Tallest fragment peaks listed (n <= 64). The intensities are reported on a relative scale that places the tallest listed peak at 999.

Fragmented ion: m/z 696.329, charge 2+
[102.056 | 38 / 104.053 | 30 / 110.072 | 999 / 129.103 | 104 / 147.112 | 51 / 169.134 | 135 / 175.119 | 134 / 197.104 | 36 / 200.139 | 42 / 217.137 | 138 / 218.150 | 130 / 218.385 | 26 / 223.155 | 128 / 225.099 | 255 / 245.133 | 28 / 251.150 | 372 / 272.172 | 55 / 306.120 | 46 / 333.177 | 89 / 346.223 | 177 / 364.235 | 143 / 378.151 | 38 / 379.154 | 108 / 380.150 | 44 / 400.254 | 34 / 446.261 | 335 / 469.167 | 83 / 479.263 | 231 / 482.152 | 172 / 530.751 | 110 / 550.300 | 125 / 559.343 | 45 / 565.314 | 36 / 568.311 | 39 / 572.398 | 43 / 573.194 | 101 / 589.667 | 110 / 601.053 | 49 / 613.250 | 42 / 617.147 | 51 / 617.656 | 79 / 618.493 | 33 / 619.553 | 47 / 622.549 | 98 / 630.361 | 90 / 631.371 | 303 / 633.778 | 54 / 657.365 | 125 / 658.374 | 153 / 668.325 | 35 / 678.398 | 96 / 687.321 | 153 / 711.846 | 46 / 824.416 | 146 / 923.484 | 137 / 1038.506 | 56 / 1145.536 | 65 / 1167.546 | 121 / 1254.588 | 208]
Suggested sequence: HSEDVGVVC[Carbamidomethyl]HPR [0.99]
Modified residues: carbamidomethylation on C9; Formula: C57H90N20O19S; Calculated mass: 1390.6412 Da; Share of listed intensity explained: 35%; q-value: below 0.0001; Source protein: Lysyl oxidase homolog 4 (Loxl4, Q924C6); Protein positions: 125-136; Taxon: Mus musculus
Assignments: y(1) 175.119, y(2) 272.172, y(5) 668.325, y(7) 824.416, y(8) 923.484, y(9) 1038.506, y(10) 1167.546, y(11) 1254.588, b(2) 225.099, b(4) 469.167, a(2) 197.104, parent-18(2+) 687.321, imm E 102.056, imm H 110.072

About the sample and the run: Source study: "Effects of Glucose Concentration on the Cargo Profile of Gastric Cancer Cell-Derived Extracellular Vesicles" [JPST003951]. Sample from Mus musculus. Sample conditions: strain: GAN-KP gastric cancer cells; material: extracellular vesicles from conditioned medium. enzyme=trypsin. Mass spectrometer: Q Exactive.